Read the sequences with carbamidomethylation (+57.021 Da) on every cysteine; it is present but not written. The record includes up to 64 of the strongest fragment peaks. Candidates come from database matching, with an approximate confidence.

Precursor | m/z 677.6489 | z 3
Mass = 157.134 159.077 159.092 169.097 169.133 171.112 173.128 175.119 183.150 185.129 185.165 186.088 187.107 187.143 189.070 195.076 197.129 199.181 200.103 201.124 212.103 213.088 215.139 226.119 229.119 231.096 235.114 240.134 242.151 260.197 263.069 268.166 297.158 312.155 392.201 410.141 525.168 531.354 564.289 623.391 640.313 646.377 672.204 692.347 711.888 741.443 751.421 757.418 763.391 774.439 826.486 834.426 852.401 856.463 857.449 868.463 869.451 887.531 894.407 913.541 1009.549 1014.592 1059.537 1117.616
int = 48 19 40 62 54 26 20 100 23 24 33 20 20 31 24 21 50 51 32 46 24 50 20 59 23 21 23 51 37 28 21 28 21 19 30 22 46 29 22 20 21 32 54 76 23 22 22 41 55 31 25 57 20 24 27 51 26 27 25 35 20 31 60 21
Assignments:
ion	m/z
b5	672.204
b4	525.168
y7-NH3	757.418
y6	646.377
y3^2	187.143
y7	774.439
y5	531.354
y2	260.197
y8	887.531
b3	410.141
b2	263.069
y10	1117.616
Candidate sequences:
1) M(+15.99)DFDM(+15.99)IETEIQDGTIIK - 99%
PTMs: oxidation on M1 and oxidation on M5
Formula: C86H139N19O33S2
Theoretical neutral mass: 2029.9224 Da
Error: +1.2 ppm
Intensity explained: 18%
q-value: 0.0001
Species: Cupriavidus metallidurans
Neutral mass: 2029.925 Da
Apparently also in the isolation window: GMIWAADIDPQAAGANFAGR, charge 3, m/z 678.00; its peaks: y1 175.119, b2 189.070, y5 564.289, y7 692.347, y8 763.391, y9 834.426, y11 1059.537

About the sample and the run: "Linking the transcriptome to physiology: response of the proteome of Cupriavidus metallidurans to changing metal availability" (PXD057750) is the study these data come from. In terms of species, the sample is from Cupriavidus metallidurans CH34. Experimental condition: medium: Tris-buffered mineral salt medium with sodium gluconate. Protein digestion was performed with trypsin. The spectra come from Orbitrap Exploris 480, and fragmentation was by HCD.